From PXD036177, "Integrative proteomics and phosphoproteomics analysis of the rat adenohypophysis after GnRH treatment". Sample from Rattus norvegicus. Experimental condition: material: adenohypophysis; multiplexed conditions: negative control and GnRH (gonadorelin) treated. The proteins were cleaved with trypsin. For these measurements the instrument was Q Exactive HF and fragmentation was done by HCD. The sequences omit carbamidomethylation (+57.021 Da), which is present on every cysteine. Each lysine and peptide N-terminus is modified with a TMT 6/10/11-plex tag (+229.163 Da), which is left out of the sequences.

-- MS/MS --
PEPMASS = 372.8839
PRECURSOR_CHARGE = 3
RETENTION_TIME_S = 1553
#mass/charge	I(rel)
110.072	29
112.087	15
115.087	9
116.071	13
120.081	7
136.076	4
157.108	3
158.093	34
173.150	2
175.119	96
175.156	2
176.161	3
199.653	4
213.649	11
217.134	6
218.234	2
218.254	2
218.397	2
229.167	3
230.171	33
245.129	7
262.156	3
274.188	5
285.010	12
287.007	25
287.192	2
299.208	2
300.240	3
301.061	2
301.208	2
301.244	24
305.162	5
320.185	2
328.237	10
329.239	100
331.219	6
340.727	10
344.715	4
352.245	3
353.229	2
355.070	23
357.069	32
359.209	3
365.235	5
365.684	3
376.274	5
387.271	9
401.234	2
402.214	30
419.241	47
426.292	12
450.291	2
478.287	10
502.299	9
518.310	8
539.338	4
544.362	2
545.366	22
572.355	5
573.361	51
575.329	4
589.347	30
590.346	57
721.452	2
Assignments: [(110.072, "imm. H"), (112.087, "imm. R-NH3"), (120.081, "imm. F"), (157.108, "y1-H2O"), (158.093, "y1-NH3"), (175.119, "y1"), (230.171, "tag ion"), (274.188, "y2"), (320.185, "y5(2+)"), (331.219, "b1"), (387.271, "y3"), (450.291, "a2"), (478.287, "b2"), (502.299, "y4")]
Proposed sequence: TFHDLVR
Estimated confidence: secure
Mods: only the fixed ones | Elemental formula: C48[13C]4H82N13[15N]O13 | Calculated mass: 1115.6290 Da | Precursor error: +0.7 ppm | Matched intensity: 29% | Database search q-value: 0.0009 | Source protein: Ras-related protein M-Ras (Mras, P97538) | Organism: Rattus norvegicus | Precursor neutral mass: 1115.630 Da | Order not fixed by the main ion series: none